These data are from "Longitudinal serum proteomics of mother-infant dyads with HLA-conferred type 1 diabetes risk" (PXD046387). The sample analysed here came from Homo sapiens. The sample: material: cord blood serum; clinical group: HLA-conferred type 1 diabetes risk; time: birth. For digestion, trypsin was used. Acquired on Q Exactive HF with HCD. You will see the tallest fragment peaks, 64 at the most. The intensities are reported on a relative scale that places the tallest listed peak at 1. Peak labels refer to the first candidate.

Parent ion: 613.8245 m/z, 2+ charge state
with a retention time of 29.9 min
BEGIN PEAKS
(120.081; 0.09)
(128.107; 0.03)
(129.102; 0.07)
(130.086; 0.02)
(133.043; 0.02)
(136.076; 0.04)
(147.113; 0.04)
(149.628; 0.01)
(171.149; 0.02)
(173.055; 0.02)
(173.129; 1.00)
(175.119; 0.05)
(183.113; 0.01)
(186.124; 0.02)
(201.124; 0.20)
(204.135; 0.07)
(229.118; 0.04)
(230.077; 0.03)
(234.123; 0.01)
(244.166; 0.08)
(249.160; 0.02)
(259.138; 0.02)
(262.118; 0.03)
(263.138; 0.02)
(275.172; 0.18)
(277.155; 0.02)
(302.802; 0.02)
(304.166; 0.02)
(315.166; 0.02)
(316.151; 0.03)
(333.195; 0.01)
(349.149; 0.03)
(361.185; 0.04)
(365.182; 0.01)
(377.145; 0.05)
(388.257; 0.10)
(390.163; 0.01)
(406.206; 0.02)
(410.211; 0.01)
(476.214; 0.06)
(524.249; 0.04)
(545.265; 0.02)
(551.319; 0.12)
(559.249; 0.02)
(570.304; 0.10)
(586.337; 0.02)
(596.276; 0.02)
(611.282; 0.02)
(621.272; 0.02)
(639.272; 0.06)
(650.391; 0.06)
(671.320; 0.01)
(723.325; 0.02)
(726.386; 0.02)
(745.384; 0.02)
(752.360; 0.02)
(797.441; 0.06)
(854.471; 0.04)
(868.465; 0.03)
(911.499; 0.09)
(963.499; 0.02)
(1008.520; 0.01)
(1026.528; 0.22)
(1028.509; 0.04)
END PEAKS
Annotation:
147.113 → y1
204.135 → y2
275.172 → y3
388.257 → y4
551.319 → y5
650.391 → y6
854.471 → y8
911.499 → y9
1026.528 → y10
570.304 → y11^2
201.124 → b2
316.151 → b3
129.102 → y1-H2O
130.086 → y1-NH3
186.124 → y2-H2O
1008.520 → y10-H2O
183.113 → b2-H2O
559.249 → b6-H2O
173.129 → a2
173.055 → int DG
229.118 → int LD
230.077 → int DGG
249.160 → int YI-CO
262.118 → int GGF
263.138 → int VY
277.155 → int YI
304.166 → int GFV
361.185 → int GGFV
377.145 → int DGGF
410.211 → int FVY
120.081 → Imm-F
136.076 → Imm-Y
Candidate: SLDGGFVYIAGK
Chance of being right: 99%
Could also be: -
PTMs: none
Monoisotopic mass: 1225.6343 Da
Matched intensity: 76%
Bond coverage: 10 of 11
Specificity: one end was not made by the enzyme
Order not shown by the fragments: G5-F6